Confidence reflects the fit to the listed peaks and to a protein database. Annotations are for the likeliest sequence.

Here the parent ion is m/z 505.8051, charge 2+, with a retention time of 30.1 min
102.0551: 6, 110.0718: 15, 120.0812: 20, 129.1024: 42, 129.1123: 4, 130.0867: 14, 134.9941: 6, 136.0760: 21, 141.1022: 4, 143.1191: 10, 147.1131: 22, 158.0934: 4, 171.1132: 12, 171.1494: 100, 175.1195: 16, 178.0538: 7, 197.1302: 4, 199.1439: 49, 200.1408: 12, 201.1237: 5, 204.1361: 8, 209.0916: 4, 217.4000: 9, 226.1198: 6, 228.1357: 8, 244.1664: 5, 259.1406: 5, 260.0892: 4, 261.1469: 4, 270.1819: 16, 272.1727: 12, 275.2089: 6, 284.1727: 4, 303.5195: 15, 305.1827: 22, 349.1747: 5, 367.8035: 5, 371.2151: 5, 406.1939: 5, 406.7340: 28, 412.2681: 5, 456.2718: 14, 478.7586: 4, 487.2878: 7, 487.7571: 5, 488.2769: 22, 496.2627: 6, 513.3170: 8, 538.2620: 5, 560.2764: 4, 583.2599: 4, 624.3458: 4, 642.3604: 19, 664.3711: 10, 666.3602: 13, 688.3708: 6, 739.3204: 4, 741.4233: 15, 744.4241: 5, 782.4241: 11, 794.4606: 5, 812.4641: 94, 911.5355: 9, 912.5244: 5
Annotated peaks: 147.1131 y1 +K | 275.2089 y2 +K | 412.2681 y3 +H | 513.3170 y4 +T | 642.3604 y5 +E | 741.4233 y6 +V | 371.2151 y6++ | 812.4641 y7 +A | 406.7340 y7++ | 911.5355 y8 +V | 456.2718 y8++ | 199.1439 b2 +VV | 270.1819 b3 +A | 129.1024 y1-H2O | 130.0867 y1-NH3 | 624.3458 y5-H2O | 794.4606 y7-H2O | 171.1494 a2 | 143.1191 internal VA-CO | 171.1132 internal VA | 102.0551 immonium E | 110.0718 immonium H
Leading candidate: VVAVETHKK, 0.99
Modifications: none | Theoretical neutral mass: 1009.5920 Da | Explained intensity: 60% | Bonds covered: 8 of 8 | Source protein: Small ribosomal subunit protein uS17 (rpsQ, A0ABT6T992) | Position in protein: 24-32 | Peptide ends: one end was not made by the enzyme

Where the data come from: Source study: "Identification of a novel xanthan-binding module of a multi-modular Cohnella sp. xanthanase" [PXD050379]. Species of origin: Cohnella sp. The sample: strain: 56 VKM B-36720; genome: JAZDQE000000000; material: culture supernatant (secretome); extract: in-gel tryptic digest. Proteins were cut into peptides with trypsin. Acquisition: HCD on Q Exactive HF.